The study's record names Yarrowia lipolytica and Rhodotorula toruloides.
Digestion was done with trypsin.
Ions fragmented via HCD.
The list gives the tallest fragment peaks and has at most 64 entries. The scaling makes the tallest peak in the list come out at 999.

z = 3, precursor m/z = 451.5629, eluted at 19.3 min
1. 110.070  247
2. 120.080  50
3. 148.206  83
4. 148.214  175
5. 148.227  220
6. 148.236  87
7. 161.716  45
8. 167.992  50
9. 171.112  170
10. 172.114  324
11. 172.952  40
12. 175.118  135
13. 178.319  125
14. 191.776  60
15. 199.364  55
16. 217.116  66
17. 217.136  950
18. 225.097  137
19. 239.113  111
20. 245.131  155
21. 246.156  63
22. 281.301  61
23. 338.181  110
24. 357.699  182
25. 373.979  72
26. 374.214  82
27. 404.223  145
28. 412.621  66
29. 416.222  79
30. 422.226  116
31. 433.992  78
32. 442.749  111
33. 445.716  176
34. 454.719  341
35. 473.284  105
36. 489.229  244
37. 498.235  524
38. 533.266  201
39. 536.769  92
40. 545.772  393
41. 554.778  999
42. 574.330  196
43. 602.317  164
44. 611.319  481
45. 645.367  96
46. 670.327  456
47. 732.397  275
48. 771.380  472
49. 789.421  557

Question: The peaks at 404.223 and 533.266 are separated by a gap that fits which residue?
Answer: They sit 129.043 apart, and that matches glutamate (E) (residue mass 129.043).

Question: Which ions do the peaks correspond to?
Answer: y1 175.118 | y2 246.156 | y4 404.223 | y5 533.266 | y6 670.327 | y7 771.380 | y8^2 454.719 | y9^2 498.235 | y10^2 554.778 | y11^2 611.319 | b2 245.131 | y8-H2O^2 445.716 | y9-H2O^2 489.229 | y10-H2O^2 545.772 | y11-H2O^2 602.317 | a2 217.136 | internal-SH 225.097 | internal-HT 239.113 | internal-LSH 338.181 | imm. H 110.070

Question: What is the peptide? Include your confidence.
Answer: MLLSHTHETGAR
Probability correct: 99%
Not ruled out: none in contention

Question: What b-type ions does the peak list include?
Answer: b2.

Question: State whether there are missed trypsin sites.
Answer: Count: 0.

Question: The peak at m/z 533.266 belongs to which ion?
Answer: Identity of m/z 533.266: y5 - the last 5 residues (ETGAR), charge 1+.